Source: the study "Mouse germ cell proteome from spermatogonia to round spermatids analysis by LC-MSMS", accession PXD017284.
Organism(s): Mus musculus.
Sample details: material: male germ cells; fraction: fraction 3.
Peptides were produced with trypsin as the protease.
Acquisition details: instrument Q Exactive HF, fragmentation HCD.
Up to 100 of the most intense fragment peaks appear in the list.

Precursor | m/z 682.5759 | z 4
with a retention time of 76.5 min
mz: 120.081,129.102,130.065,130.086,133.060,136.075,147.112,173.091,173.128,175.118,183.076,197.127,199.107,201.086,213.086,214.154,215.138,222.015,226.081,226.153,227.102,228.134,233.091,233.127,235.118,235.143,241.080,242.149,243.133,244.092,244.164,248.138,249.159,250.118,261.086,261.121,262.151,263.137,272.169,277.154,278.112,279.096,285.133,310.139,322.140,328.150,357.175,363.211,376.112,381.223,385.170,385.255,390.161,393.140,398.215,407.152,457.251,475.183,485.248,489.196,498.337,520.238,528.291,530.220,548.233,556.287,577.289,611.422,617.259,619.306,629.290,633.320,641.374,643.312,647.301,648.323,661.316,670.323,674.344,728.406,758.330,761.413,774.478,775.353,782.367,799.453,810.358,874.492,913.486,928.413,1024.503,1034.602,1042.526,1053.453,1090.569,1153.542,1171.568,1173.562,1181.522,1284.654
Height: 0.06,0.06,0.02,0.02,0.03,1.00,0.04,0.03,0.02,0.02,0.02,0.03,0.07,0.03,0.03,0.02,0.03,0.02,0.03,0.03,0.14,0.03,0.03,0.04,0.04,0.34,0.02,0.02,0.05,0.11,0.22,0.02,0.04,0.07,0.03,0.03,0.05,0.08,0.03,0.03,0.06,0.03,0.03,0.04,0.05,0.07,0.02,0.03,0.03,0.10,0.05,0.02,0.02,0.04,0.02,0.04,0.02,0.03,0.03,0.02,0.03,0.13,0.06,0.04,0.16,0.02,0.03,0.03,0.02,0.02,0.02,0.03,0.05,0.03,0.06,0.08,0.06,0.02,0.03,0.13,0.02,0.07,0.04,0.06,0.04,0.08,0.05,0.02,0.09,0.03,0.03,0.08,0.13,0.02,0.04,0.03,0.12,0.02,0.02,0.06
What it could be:
1. VYPETGYINYDQLEENASLFHPK: secure, 99%
Molecular formula: C125H179N29O40; Calculated mass: 2726.2864 Da; Observed mass: 2726.274 Da; Order taken from the database: V1-Y2, P3-G6, I8-Q12, N16-A17
Marked peaks: immonium F at 120.081 | y1-H2O+ at 129.102 | y1-NH3+ at 130.086 | immonium Y at 136.075 | y1+ at 147.112 | internal PE-CO at 199.107 | internal QL-CO at 214.154 | internal LE-CO at 215.138 | y2-H2O+ at 226.153 | internal PE at 227.102 | internal IN at 228.134 | internal YP-CO at 233.127 | internal HP at 235.118 | a2+ at 235.143 | internal QL at 242.149 | internal LE at 243.133 | internal DQ at 244.092 | y2+ at 244.164 | internal YI-CO at 249.159 | internal NY-CO at 250.118 | internal YP at 261.121 | b2+ at 263.137 | internal YI at 277.154 | internal NY at 278.112 | internal YD at 279.096 | internal FH at 285.133 | internal PET-H2O at 310.139 | internal TGY at 322.140 | internal PET at 328.150 | internal DQL at 357.175 | y3-H2O+ at 363.211 | y3+ at 381.223 | internal PETG at 385.170 | internal NYD at 393.140 | internal LFH at 398.215 | internal YDQ at 407.152 | y8++ at 457.251 | internal SLFH at 485.248 | internal YDQL at 520.238 | y4+ at 528.291 | internal PETGY at 548.233 | y10-H2O++ at 577.289 | a6+ at 619.306 | b6-H2O+ at 629.290 | y5+ at 641.374 | b6+ at 647.301 | internal PETGYI at 661.316 | y6+ at 728.406 | a7+ at 782.367 | b7+ at 810.358 | y8+ at 913.486 | y9+ at 1042.526 | y10+ at 1171.568 | y11+ at 1284.654